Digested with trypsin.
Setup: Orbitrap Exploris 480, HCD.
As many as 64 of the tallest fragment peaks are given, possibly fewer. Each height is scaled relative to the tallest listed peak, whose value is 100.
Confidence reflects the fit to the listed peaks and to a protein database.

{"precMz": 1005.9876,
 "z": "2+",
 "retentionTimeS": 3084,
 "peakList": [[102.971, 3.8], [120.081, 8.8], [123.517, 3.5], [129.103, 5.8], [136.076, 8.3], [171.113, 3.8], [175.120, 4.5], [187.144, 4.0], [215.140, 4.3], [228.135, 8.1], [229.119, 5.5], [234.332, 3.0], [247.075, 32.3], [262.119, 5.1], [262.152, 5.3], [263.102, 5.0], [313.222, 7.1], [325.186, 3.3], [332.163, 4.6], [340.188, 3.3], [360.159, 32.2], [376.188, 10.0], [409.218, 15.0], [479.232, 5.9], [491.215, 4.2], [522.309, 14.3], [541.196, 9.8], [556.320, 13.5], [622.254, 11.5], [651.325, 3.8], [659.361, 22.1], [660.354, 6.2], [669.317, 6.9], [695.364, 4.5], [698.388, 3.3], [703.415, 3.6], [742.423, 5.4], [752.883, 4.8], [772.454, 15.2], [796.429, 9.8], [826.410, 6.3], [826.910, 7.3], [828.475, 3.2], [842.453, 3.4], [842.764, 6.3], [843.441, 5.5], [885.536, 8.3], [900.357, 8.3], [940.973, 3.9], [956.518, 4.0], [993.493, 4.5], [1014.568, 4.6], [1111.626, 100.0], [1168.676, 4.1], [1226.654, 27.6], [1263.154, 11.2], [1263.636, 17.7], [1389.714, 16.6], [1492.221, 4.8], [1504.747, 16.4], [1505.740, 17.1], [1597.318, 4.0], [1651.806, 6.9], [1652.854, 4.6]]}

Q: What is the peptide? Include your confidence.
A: {"MDIFDYDPEILHIFSR": "near certain"}

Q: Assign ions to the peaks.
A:
m/z 120.081: Imm-F
m/z 136.076: Imm-Y
m/z 175.120: y1+
m/z 229.119: internal DI
m/z 247.075: b2+
m/z 262.152: y2+
m/z 263.102: internal FD
m/z 332.163: a3+
m/z 340.188: internal PEI
m/z 360.159: b3+
m/z 376.188: internal DIF
m/z 409.218: y3+
m/z 491.215: internal DIFD
m/z 522.309: y4+
m/z 541.196: internal FDYD
m/z 556.320: y9++
m/z 622.254: b5+
m/z 659.361: y5+
m/z 695.364: y11++
m/z 703.415: internal PEILHI
m/z 752.883: y12++
m/z 772.454: y6+
m/z 826.410: y13++
m/z 826.910: y13++ iso1
m/z 885.536: y7+
m/z 900.357: b7+
m/z 1014.568: y8+
m/z 1111.626: y9+
m/z 1226.654: y10+
m/z 1389.714: y11+
m/z 1504.747: y12+
m/z 1505.740: y12+ iso1
m/z 1651.806: y13+

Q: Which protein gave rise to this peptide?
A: Nicotinamide mononucleotide adenylyltransferase (Celly_2735, F0RAI9, Cellulophaga lytica), residues 428 to 443.

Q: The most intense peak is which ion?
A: m/z 1111.626 represents y9+, namely the last 9 residues (PEILHIFSR), charge 1+.

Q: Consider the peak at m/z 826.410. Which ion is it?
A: The peak at m/z 826.410 belongs to y13++, i.e. the last 13 residues (FDYDPEILHIFSR), charge 2+.